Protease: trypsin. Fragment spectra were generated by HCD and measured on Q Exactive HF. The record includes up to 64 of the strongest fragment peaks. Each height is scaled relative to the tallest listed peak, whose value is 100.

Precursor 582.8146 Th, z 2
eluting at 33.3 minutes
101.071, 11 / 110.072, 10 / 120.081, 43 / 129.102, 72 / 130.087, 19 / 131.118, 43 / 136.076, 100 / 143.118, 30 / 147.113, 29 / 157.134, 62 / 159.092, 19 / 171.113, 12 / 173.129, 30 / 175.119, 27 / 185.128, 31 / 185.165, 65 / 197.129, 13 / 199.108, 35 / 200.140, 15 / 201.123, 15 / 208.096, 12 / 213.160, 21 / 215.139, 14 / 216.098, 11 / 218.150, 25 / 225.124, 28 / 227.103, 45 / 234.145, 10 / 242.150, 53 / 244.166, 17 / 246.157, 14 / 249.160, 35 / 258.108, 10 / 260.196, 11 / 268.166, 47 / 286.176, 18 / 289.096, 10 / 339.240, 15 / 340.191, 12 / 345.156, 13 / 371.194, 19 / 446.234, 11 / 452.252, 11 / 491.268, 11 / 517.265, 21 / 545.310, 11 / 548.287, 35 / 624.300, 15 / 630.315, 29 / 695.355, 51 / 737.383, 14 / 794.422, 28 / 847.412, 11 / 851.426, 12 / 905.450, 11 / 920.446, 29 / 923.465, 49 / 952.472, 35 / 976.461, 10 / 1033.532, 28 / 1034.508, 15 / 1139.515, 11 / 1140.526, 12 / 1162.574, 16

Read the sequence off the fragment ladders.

The precursor at m/z 582.8146 with charge 2+ has a neutral mass of 1163.615 Da.

Stepping through the y ions from the C-terminus, beginning from water plus a proton (19.018):
y1 147.113: +128.095 = K
y2 234.145: +87.032 = S
y4 452.252: +218.107 = a mass that would fit A + F
y5 624.300: +172.048 = D(+57.02)
y6 737.383: +113.083 = L/I
y7 851.426: +114.043 = N
y8 952.472: +101.046 = T
From: last y ion; to: whole peptide (MH+); difference: 212.15 = a mass that would fit L/I + V

The steps fix <212.15>TNLD[+57.0215]<218.107>SK, where a mass stands for residues that they leave open. Leu and Ile weigh the same, so both are written L.

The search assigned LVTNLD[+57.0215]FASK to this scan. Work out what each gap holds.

LV accounts for the 212.15 gap (calc. 212.152).
FA accounts for the 218.107 gap (calc. 218.106).
The whole peptide comes to 1163.619 Da, against 1163.615 measured.

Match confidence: 90%
Labelled peaks:
120.081,imm(F)
129.102,y1-H2O
130.087,y1-NH3
147.113,y1
185.165,a2
213.160,b2
234.145,y2
452.252,y4
517.265,y9-H2O(2+)
624.300,y5
737.383,y6
851.426,y7
952.472,y8
1033.532,y9-H2O
1034.508,y9-NH3